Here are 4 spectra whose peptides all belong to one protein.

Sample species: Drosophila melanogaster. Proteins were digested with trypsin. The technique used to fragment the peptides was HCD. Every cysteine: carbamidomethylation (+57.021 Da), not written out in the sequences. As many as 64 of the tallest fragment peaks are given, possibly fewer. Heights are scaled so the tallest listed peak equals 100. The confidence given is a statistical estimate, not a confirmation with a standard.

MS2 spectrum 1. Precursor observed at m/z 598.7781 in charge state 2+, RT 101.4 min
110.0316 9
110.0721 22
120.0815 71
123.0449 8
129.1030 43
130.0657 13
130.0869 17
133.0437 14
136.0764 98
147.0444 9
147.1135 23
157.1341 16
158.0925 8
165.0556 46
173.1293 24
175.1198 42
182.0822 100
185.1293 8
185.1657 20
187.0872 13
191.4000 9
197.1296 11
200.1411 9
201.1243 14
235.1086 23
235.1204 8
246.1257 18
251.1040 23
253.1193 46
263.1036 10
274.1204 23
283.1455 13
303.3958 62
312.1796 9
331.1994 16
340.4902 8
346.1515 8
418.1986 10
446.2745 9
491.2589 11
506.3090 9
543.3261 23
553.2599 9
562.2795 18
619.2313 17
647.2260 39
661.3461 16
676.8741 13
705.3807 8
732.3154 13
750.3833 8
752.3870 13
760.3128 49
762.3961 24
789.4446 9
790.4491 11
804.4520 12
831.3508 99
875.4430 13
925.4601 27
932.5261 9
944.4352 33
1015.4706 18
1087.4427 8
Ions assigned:
| m/z | ion |
|---|---|
| 182.0822 | y_1 |
| 253.1193 | y_2 |
| 647.2260 | b_5 |
| 760.3128 | b_6 |
| 831.3508 | b_7 |
| 944.4352 | b_8 |
| 1015.4706 | b_9 |
| 235.1086 | y_2-H2O |
| 251.1040 | a_2 |
| 619.2313 | a_5 |
| 732.3154 | a_6 |
| 110.0721 | imm H |
| 133.0437 | imm C(cam) |
| 136.0764 | imm Y |
Peptide candidates:
* DYCAHLAIAY - 0.99

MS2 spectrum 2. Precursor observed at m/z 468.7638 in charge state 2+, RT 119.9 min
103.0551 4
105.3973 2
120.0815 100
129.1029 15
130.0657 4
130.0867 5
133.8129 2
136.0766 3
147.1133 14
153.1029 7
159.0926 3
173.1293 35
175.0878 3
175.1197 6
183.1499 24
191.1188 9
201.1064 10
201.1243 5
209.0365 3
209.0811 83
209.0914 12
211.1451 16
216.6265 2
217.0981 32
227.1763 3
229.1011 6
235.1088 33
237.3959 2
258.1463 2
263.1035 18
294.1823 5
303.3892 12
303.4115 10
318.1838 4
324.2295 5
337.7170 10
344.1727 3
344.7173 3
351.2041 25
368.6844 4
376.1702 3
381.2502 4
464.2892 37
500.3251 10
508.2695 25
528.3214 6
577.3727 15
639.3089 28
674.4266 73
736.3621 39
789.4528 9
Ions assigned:
| m/z | ion |
|---|---|
| 147.1133 | y_1 |
| 294.1823 | y_2 |
| 351.2041 | y_3 |
| 464.2892 | y_4 |
| 577.3727 | y_5 |
| 674.4266 | y_6 |
| 337.7170 | y_6^2+ |
| 789.4528 | y_7 |
| 263.1035 | b_2 |
| 129.1029 | y_1-H2O |
| 130.0867 | y_1-NH3 |
| 235.1088 | a_2 |
| 183.1499 | int(PL-CO) |
| 211.1451 | int(PL) |
| 227.1763 | int(LL) |
| 318.1838 | int(LGF) |
| 324.2295 | int(PLL) |
| 381.2502 | int(PLLG) |
| 528.3214 | int(PLLGF) |
| 120.0815 | imm F |
Peptide candidates:
* FDPLLGFK - 0.99

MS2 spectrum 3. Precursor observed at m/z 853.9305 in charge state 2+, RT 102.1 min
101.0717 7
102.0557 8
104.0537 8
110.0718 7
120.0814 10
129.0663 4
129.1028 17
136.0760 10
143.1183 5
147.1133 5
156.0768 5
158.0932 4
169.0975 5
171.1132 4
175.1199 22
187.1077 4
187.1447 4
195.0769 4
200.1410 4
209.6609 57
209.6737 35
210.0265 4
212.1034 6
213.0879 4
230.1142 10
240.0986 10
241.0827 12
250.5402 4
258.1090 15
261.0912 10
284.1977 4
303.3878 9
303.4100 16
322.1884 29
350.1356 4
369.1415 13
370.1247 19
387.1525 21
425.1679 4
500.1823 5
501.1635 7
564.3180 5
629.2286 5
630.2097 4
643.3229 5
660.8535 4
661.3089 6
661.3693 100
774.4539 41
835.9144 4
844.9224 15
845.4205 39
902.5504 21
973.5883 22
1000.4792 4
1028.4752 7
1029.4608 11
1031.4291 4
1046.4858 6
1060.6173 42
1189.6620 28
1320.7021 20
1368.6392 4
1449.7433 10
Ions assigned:
| m/z | ion |
|---|---|
| 175.1199 | y_1 |
| 322.1884 | y_2 |
| 564.3180 | y_4 |
| 661.3693 | y_5 |
| 774.4539 | y_6 |
| 902.5504 | y_7 |
| 973.5883 | y_8 |
| 1060.6173 | y_9 |
| 1189.6620 | y_10 |
| 1320.7021 | y_11 |
| 660.8535 | y_11^2+ |
| 1449.7433 | y_12 |
| 258.1090 | b_2 |
| 387.1525 | b_3 |
| 1046.4858 | b_9 |
| 158.0932 | y_1-NH3 |
| 240.0986 | b_2-H2O |
| 241.0827 | b_2-NH3 |
| 369.1415 | b_3-H2O |
| 370.1247 | b_3-NH3 |
| 500.1823 | b_4-H2O |
| 501.1635 | b_4-NH3 |
| 629.2286 | b_5-H2O |
| 630.2097 | b_5-NH3 |
| 1028.4752 | b_9-H2O |
| 1029.4608 | b_9-NH3 |
| 1368.6392 | b_12-NH3 |
| 101.0717 | a_1 |
| 230.1142 | a_2 |
| 844.9224 | parent-H2O^2+ |
| 845.4205 | parent-NH3^2+ |
| 200.1410 | int(AK) |
| 261.0912 | int(EM) |
| 102.0557 | imm E |
| 104.0537 | imm M |
| 120.0814 | imm F |
Peptide candidates:
* QEEMESAKLPLEFR - 0.99

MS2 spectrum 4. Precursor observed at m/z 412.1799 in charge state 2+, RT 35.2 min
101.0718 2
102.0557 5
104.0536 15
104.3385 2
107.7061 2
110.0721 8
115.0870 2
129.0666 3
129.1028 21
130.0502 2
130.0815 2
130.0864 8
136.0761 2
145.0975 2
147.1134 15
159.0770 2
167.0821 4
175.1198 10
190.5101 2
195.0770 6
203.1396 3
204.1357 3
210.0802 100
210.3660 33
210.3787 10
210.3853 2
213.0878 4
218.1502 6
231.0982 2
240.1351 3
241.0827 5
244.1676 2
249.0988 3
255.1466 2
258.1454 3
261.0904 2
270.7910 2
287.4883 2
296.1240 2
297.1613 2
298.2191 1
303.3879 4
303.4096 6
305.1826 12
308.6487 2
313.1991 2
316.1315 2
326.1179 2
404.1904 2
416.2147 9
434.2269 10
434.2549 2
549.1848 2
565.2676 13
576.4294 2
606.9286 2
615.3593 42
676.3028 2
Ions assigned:
| m/z | ion |
|---|---|
| 147.1134 | y_1 |
| 218.1502 | y_2 |
| 305.1826 | y_3 |
| 434.2269 | y_4 |
| 565.2676 | y_5 |
| 129.1028 | y_1-H2O |
| 130.0864 | y_1-NH3 |
| 416.2147 | y_4-H2O |
| 676.3028 | y_6-H2O |
| 241.0827 | b_2-H2O |
| 102.0557 | a_1 |
| 231.0982 | a_2 |
| 104.0536 | imm M |
Peptide candidates:
* EEMESAK - 0.99

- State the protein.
  NADH dehydrogenase [ubiquinone] 1 beta subcomplex subunit 7 (ND-B18, Q9VXZ0).

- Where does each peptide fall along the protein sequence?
  FDPLLGFK (23-30), QEEMESAKLPLEFR (41-54), EEMESAK (42-48), DYCAHLAIAY (55-64).

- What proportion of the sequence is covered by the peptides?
  Coverage = 32/117 residues = 27%.